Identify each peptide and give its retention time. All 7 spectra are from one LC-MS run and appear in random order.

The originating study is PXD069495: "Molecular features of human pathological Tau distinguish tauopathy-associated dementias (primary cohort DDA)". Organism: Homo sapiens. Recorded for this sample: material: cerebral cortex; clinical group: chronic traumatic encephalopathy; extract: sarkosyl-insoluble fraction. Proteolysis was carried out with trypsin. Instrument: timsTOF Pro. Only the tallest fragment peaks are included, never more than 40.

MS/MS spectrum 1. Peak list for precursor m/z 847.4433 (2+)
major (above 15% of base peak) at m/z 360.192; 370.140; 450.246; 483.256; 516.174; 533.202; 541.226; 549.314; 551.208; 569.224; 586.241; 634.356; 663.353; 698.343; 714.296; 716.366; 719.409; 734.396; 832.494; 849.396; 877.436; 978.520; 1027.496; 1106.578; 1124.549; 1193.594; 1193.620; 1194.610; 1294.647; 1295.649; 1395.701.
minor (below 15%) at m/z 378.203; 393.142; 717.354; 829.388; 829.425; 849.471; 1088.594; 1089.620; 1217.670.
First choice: GQLTTSGAMLANVFQR
How sure: 0.99
Peak annotations: 450.246 [y3+] | 483.256 [b5-H2O+] | 549.314 [y4+] | 663.353 [y5+] | 716.366 [b8+] | 734.396 [y6+] | 829.388 [b9-H2O+] | 978.520 [y8+] | 1106.578 [y10+] | 1193.620 [y11+] | 1294.647 [y12+] | 1295.649 [y12+ isotope] | 1395.701 [y13+]
Recorded at 73.0 min

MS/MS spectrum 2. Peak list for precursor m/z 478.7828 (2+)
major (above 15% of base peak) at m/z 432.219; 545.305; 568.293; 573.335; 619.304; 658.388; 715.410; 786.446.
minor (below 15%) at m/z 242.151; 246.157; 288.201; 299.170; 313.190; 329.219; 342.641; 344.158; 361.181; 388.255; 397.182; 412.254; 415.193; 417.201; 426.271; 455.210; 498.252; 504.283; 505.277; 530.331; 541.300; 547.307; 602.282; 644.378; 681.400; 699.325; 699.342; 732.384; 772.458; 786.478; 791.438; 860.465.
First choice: AVAGLLADAR
How sure: 0.99
Peak annotations: 242.151 [b3+] | 246.157 [y2+] | 299.170 [b4+] | 344.158 [y3-NH3+] | 361.181 [y3+] | 412.254 [b5+] | 415.193 [y4-NH3+] | 432.219 [y4+] | 545.305 [y5+] | 658.388 [y6+] | 715.410 [y7+] | 786.446 [y8+]
Recorded at 40.9 min

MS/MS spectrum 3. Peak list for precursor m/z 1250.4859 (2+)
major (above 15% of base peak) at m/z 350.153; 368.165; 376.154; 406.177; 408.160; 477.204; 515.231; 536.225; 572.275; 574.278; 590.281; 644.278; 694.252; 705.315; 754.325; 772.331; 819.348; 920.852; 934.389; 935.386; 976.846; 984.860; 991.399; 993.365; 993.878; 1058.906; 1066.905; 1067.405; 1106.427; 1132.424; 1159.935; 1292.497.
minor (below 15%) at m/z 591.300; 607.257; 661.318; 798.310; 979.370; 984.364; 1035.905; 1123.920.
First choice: VM[Oxidation]ETLDNDGDGEC[Propionamide]DFQEFMAF
How sure: 0.99
Peak annotations: 350.153 [y3-H2O+] | 368.165 [y3+] | 376.154 [b3+] | 408.160 [EFM internal] | 477.204 [b4+] | 515.231 [y4+] | 572.275 [b5-H2O+] | 590.281 [b5+] | 644.278 [y5+] | 705.315 [b6+] | 754.325 [y6-H2O+] | 772.331 [y6+] | 819.348 [b7+] | 934.389 [b8+] | 935.386 [b8+ isotope] | 991.399 [b9+] | 1106.427 [b10+] | 1292.497 [b12+]
Recorded at 97.2 min

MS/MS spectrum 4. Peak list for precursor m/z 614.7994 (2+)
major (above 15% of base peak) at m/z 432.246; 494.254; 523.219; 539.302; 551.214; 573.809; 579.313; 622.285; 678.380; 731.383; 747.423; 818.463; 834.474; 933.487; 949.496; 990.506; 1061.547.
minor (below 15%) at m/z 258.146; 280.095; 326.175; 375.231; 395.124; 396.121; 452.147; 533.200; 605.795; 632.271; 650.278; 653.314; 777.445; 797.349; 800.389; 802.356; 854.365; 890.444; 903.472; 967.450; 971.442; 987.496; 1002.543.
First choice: C[Trioxidation]KDGVVFGVEK
How sure: 0.90
Peak annotations: 258.146 [y2-H2O+] | 280.095 [b2+] | 395.124 [b3+] | 432.246 [y4+] | 452.147 [b4+] | 523.219 [a5+] | 533.200 [b5-H2O+] | 539.302 [y10++] | 551.214 [b5+] | 579.313 [y5+] | 605.795 [parent-H2O++] | 622.285 [a6+] | 632.271 [b6-H2O+] | 650.278 [b6+] | 678.380 [y6+] | 777.445 [y7+] | 797.349 [b7+] | 834.474 [y8+] | 854.365 [b8+] | 949.496 [y9+]
Recorded at 37.3 min

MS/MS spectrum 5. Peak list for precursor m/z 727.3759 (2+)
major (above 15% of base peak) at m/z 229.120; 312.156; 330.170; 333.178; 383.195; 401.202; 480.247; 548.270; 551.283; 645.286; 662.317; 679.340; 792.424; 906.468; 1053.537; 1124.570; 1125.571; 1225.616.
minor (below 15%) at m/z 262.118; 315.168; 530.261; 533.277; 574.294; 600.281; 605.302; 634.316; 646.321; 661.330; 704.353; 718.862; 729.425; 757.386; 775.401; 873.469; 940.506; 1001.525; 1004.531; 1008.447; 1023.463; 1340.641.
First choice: LDTAFNLQAFEGK
How sure: 0.99
Peak annotations: 229.120 [b2+] | 262.118 [FN internal] | 312.156 [b3-H2O+] | 315.168 [y3-H2O+] | 330.170 [b3+] | 333.178 [y3+] | 383.195 [b4-H2O+] | 401.202 [b4+] | 480.247 [y4+] | 530.261 [b5-H2O+] | 533.277 [y5-H2O+] | 548.270 [b5+] | 551.283 [y5+] | 634.316 [a6+] | 645.286 [b6-NH3+] | 661.330 [y6-H2O+] | 662.317 [b6+] | 679.340 [y6+] | 718.862 [parent-NH3++] | 757.386 [b7-H2O+] | 775.401 [b7+] | 792.424 [y7+] | 906.468 [y8+] | 1053.537 [y9+] | 1124.570 [y10+] | 1125.571 [y10+ isotope] | 1225.616 [y11+] | 1340.641 [y12+]
Recorded at 73.5 min

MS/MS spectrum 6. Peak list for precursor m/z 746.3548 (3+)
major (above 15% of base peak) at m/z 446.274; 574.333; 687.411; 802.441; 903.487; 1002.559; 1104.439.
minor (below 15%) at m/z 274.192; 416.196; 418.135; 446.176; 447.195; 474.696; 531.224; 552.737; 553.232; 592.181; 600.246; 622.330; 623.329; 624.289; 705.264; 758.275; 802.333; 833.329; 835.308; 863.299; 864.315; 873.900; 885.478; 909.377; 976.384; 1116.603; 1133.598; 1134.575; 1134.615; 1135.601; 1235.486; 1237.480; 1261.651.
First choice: GDVC[Propionamide]QDC[Propionamide]IQMVTDIQTAVR
How sure: 0.99
Peak annotations: 274.192 [y2+] | 416.196 [C[Propionamide]IQ internal] | 446.176 [b4+] | 446.274 [y4+] | 531.224 [QDC[Propionamide]I internal] | 574.333 [y5+] | 592.181 [C[Propionamide]QDC[Propionamide] internal] | 622.330 [y11-H2O++] | 687.411 [y6+] | 802.441 [y7+] | 835.308 [a7+] | 863.299 [b7+] | 885.478 [y8-H2O+] | 903.487 [y8+] | 976.384 [b8+] | 1002.559 [y9+] | 1104.439 [b9+] | 1133.598 [y10+] | 1235.486 [b10+] | 1261.651 [y11+]
Recorded at 78.8 min

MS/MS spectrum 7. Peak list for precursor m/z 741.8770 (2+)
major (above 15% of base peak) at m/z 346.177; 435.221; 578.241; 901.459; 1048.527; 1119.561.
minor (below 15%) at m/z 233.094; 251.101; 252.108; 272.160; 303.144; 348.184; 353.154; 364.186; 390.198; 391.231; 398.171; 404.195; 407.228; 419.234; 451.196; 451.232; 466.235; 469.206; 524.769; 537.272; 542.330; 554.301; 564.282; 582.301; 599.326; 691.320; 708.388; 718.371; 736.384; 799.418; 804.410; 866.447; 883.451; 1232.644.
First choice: YSIAFPLLC[Propionamide]THF
How sure: 0.99
Peak annotations: 233.094 [b2-H2O+] | 251.101 [b2+] | 272.160 [SIA internal] | 303.144 [y2+] | 346.177 [b3-H2O+] | 364.186 [b3+] | 404.195 [y3+] | 407.228 [a4+] | 435.221 [b4+] | 451.232 [y7++] | 524.769 [y8++] | 564.282 [b5-H2O+] | 578.241 [y4+] | 582.301 [b5+] | 599.326 [PLLC[Propionamide]T internal] | 691.320 [y5+] | 736.384 [PLLC[Propionamide]TH internal] | 804.410 [y6+] | 883.451 [y7-H2O+] | 901.459 [y7+] | 1048.527 [y8+] | 1119.561 [y9+] | 1232.644 [y10+]
Recorded at 96.7 min